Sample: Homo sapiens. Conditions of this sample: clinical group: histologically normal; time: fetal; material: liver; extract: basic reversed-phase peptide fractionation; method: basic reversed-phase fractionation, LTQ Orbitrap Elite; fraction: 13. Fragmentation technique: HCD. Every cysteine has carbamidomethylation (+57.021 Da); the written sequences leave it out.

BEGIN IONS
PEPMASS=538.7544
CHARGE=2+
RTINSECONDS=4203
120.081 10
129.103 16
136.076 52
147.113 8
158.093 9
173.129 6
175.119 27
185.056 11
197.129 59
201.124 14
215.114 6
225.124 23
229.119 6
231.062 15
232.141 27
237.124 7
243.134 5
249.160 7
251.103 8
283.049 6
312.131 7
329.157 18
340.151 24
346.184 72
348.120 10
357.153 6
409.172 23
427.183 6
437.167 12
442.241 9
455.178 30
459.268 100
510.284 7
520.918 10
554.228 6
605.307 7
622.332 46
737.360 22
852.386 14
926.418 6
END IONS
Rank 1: [-17.0265]-QLDDYLNGR
Probability: 99%
Alternative assignments: none found
PTMs: cyclisation to pyroglutamate on the N-terminus; Chemical formula: C46H69N13O17; Monoisotopic mass: 1075.4934 Da; Precursor error: +0.8 ppm; Intensity explained: 79%; Bond coverage: 7 of 8; Order not shown by the fragments: Q1-L2
Ions assigned: y1 at 175.12 | y2 at 232.14 | y3 at 346.18 | y4 at 459.27 | y5 at 622.33 | y6 at 737.36 | y7 at 852.39 | b2 at 225.12 | b3 at 340.15 | b4 at 455.18 | y1-NH3 at 158.09 | y2-NH3 at 215.11 | y3-NH3 at 329.16 | y4-NH3 at 442.24 | y5-NH3 at 605.31 | b4-H2O at 437.17 | a2 at 197.13 | a4 at 427.18 | int(LD-CO) at 201.12 | int(LD) at 229.12 | int(DD) at 231.06 | imm. Y at 136.08